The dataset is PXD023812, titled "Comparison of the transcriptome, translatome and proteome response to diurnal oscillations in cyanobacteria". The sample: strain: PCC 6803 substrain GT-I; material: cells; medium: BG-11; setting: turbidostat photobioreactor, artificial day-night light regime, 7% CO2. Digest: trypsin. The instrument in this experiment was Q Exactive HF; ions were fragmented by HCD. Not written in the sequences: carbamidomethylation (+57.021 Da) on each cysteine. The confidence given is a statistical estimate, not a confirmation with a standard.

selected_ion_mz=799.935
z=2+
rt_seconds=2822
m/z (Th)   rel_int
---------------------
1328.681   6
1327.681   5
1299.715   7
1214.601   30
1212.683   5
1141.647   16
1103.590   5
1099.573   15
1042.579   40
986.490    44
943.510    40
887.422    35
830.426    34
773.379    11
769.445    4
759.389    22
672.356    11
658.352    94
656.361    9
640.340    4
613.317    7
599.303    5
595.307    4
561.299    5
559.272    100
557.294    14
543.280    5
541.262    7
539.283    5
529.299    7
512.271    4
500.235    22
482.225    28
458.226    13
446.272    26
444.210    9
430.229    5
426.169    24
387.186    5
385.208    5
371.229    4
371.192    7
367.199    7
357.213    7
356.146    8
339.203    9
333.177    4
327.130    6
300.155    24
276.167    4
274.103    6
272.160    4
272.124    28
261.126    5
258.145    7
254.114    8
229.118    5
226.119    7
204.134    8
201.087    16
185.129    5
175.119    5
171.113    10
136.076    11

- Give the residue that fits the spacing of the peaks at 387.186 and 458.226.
  That is a gap of 71.040, so it matches alanine (A) (residue mass 71.037).

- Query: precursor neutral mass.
  With 1.00728 as the proton mass, (m/z − 1.00728) × 2 = 1597.855 Da.

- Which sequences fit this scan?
  LGESAVVLASIPEEGK - 99%

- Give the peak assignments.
  171.113  b2
185.129  internal LA
204.134  y2
258.145  internal SAV
272.160  a3
274.103  internal GES
300.155  b3
333.177  y3
356.146  internal PEE
357.213  internal SAVV
371.229  internal VLAS
387.186  b4
430.229  a5
444.210  y4-H2O
458.226  b5
529.299  a6
539.283  b6-H2O
541.262  y5-H2O
557.294  b6
559.272  y5
656.361  b7
672.356  y6
759.389  y7
769.445  b8
830.426  y8
943.510  y9
1042.579  y10
1141.647  y11
1212.683  y12
1299.715  y13